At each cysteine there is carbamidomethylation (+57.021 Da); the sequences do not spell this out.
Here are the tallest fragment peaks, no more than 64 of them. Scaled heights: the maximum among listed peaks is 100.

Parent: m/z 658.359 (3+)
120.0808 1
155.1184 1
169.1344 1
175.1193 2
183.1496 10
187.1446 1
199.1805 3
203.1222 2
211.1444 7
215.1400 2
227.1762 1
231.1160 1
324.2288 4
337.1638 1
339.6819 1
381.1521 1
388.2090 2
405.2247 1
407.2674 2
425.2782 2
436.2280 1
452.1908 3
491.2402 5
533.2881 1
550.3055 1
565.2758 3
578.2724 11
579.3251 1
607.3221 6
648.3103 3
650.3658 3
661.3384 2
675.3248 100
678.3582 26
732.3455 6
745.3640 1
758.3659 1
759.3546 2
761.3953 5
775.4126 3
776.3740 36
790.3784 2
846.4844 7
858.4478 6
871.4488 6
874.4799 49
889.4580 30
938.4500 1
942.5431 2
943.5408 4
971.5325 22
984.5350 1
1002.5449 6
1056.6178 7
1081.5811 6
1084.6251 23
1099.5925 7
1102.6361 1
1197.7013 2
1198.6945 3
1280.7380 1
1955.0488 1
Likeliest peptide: LLDQHAPVPILTPSGQMR (99%)
Mods: none
Cleavages seen: 12 of 17
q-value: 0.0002
From protein: Transporter (LOC113508023, A0A7E5X284)
Location: 32-49
Species: Trichoplusia ni
Observed mass: 1972.055 Da
Stretches of unproven order: D3-H5, G15-M17
Fragment ions:
120.0808 1 n/a
155.1184 1 n/a
169.1344 1 n/a
175.1193 2 y1
183.1496 10 internal PI-CO
187.1446 1 internal LT-CO
199.1805 3 a2
203.1222 2 n/a
211.1444 7 internal PI
215.1400 2 internal LT
227.1762 1 b2
231.1160 1 n/a
324.2288 4 internal PIL
337.1638 1 internal QHA
339.6819 1 b6++
381.1521 1 internal DQH
388.2090 2 b7++
405.2247 1 internal HAPV
407.2674 2 internal PVPI
425.2782 2 internal PILT
436.2280 1 y8-H2O++
452.1908 3 internal DQHA
491.2402 5 y4
533.2881 1 n/a
550.3055 1 y10++
565.2758 3 n/a
578.2724 11 y5
579.3251 1 a5
607.3221 6 b5
648.3103 3 n/a
650.3658 3 a6
661.3384 2 b6-NH3
675.3248 100 y6
678.3582 26 b6
732.3455 6 n/a
745.3640 1 n/a
758.3659 1 y7-H2O
759.3546 2 n/a
761.3953 5 n/a
775.4126 3 b7
776.3740 36 y7
790.3784 2 n/a
846.4844 7 a8
858.4478 6 n/a
871.4488 6 y8-H2O
874.4799 49 b8
889.4580 30 y8
938.4500 1 n/a
942.5431 2 n/a
943.5408 4 a9
971.5325 22 b9
984.5350 1 y9-H2O
1002.5449 6 y9
1056.6178 7 a10
1081.5811 6 y10-H2O
1084.6251 23 b10
1099.5925 7 y10
1102.6361 1 n/a
1197.7013 2 b11
1198.6945 3 n/a
1280.7380 1 b12-H2O
1955.0488 1 n/a

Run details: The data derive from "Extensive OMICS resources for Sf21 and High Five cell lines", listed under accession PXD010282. The study's record names Spodoptera frugiperda and Trichoplusia ni. The sample: strain: High Five; material: cells; extract: tryptic peptides, high pH reversed-phase prefractionated; method: MaxQuant Andromeda peak list, HCD FTMS. The digest was prepared with trypsin. Charge deconvolution was applied to those fragments whose charge was readable.